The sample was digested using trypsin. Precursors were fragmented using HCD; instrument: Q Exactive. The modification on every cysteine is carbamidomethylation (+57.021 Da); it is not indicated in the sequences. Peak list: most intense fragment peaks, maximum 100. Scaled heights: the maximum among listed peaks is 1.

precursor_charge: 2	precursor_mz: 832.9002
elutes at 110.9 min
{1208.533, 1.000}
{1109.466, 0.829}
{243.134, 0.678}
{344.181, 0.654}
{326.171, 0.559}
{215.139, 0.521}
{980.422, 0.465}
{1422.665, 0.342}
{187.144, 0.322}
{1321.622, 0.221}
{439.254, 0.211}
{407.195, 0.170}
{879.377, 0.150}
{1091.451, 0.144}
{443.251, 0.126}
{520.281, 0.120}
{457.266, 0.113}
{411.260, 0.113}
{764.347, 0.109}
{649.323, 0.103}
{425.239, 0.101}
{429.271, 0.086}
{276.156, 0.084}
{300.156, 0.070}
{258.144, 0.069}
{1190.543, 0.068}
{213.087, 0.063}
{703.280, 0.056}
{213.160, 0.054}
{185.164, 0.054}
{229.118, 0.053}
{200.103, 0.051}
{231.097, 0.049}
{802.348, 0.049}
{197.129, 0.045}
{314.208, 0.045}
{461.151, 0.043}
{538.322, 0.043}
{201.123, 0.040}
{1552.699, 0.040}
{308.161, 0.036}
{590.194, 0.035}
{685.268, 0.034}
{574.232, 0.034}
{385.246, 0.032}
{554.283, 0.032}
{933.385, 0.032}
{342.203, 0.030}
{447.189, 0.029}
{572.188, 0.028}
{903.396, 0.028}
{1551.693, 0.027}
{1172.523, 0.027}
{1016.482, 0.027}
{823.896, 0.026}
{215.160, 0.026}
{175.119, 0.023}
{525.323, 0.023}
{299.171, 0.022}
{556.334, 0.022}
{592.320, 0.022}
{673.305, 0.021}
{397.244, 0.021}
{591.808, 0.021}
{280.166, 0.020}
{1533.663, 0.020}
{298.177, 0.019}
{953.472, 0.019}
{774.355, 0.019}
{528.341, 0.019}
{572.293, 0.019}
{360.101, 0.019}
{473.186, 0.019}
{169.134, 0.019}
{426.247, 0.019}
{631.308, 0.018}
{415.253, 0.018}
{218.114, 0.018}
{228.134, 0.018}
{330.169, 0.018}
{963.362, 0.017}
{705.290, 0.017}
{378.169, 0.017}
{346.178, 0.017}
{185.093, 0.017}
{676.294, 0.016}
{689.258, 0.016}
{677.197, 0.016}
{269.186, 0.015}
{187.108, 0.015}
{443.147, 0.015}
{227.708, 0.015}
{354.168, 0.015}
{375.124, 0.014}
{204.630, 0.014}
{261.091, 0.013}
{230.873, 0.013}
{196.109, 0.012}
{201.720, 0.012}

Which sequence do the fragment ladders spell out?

The precursor appears at m/z 832.9002 with charge 2+; its neutral mass is 1663.786 Da.

y ions: C-terminus first, starting mass water plus a proton (19.018):
y2 276.156: +257.138 = possibly E + K, or R + T
y3 407.195: +131.039 = M
y4 520.281: +113.086 = L/I
y5 649.323: +129.042 = E
y6 764.347: +115.024 = D
y7 879.377: +115.030 = D
y8 980.422: +101.045 = T
y9 1109.466: +129.044 = E
y10 1208.533: +99.067 = V
y11 1321.622: +113.089 = L/I
y12 1422.665: +101.043 = T
Gap between the last y ion and the whole peptide (MH+): 242.13 = possibly E + L/I, or K + N

b ions: N-terminus first, starting mass one proton (1.007):
b2 243.134: +242.127 = possibly E + L/I, or K + N
b3 344.181: +101.047 = T
b4 457.266: +113.085 = L/I
b5 556.334: +99.068 = V
b? 1016.482: +460.148 = a gap of unknown composition

These steps get as far as <gap 242.127>TLVETDDELM<gap 257.138>, leaving the gaps open. L stands for leucine or isoleucine, which have the same mass.

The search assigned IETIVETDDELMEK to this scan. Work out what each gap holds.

242.127 Da is IE, whose residues add up to 242.127.
257.138 Da is EK, whose residues add up to 257.138.
The peptide's calculated mass is 1663.786 Da.

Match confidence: 99%
Labelled peaks: y2+ at 276.156, y3+ at 407.195, y4+ at 520.281, y5+ at 649.323, y6+ at 764.347, y7+ at 879.377, y8+ at 980.422, y9+ at 1109.466, y10+ at 1208.533, y11+ at 1321.622, y12+ at 1422.665, b2+ at 243.134, b3+ at 344.181, b4+ at 457.266, b5+ at 556.334, b9+ at 1016.482, y2-H2O+ at 258.144, y5-H2O+ at 631.308, y9-H2O+ at 1091.451, b3-H2O+ at 326.171, b4-H2O+ at 439.254, b5-H2O+ at 538.322, a2+ at 215.139, a4+ at 429.271, a5+ at 528.341, prec-H2O++ at 823.896, IV-CO internal at 185.164, VE-CO internal at 201.123, ET-H2O internal at 213.087, IV internal at 213.160, VE internal at 229.118, ET internal at 231.097, ME internal at 261.091, TIV internal at 314.208, IVE internal at 342.203, DDE internal at 360.101, ETIV internal at 443.251, ETDD internal at 461.151, DDEL internal at 473.186